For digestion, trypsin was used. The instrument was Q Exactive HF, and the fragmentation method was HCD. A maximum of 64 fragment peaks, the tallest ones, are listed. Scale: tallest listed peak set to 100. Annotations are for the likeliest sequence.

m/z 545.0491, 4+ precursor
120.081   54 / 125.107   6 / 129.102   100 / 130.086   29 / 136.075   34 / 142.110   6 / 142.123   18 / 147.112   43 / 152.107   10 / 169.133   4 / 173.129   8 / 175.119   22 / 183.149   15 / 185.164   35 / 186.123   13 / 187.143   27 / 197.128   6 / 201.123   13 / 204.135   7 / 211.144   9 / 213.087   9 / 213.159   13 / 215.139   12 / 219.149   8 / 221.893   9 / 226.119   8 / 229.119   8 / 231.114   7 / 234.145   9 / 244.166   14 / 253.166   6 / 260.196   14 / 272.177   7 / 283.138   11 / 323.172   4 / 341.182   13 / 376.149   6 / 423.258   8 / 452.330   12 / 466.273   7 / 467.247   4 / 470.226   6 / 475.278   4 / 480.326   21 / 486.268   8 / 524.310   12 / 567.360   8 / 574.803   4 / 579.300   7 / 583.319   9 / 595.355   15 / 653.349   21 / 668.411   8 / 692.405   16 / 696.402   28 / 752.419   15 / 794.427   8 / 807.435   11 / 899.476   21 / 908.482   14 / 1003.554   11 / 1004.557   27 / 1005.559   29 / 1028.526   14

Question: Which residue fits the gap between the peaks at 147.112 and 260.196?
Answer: For a gap of 113.084, the match is leucine or isoleucine (L/I), with residue mass 113.084.

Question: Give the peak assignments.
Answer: y1 at 147.112, y2 at 260.196, y3 at 423.258, y4 at 524.310, y5 at 653.349, y6 at 752.419, y7 at 899.476, y8 at 1028.526, b2 at 215.139, b6 at 696.402, y1-H2O at 129.102, y1-NH3 at 130.086, b2-H2O at 197.128, b9-H2O at 1003.554, a2 at 187.143, a6 at 668.411, internal-PDK at 341.182, internal-PDKE at 470.226, internal-IRPI at 480.326, internal-TDIR at 486.268, imm(F) at 120.081, imm(Y) at 136.075

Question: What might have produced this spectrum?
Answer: LTDIRPIPDKEFVETYIK
Probability correct: 98%

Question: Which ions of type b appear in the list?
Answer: b2 and b6.

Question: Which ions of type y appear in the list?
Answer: y1, y2, y3, y4, y5, y6, y7 and y8.

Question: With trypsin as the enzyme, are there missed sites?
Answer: 1 altogether: after K10.